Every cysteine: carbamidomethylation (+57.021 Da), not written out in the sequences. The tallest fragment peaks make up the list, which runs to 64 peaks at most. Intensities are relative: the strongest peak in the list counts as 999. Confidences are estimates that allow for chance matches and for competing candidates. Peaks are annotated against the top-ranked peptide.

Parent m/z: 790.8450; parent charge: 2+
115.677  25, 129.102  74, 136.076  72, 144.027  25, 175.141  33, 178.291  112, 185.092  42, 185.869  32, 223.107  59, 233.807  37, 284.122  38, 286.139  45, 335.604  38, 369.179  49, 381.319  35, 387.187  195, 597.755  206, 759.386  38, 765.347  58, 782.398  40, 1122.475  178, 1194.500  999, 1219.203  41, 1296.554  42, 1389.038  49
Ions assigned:
* 1194.500 = y10
* 597.755 = y10++
* 387.187 = b3
* 129.102 = y1-H2O
* 369.179 = b3-H2O
Best match: KEEEVTSEEDEEK
Reliability: 60%
Close rivals: n/a
Neutral mass: 1579.675 Da

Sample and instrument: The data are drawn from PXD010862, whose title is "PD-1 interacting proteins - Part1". Source organism: Mus musculus. Cleaved with trypsin. Instrument = Orbitrap Fusion Lumos. These are deconvoluted peaks, so an ion of higher charge, the precursor included, can appear at its 1+ m/z.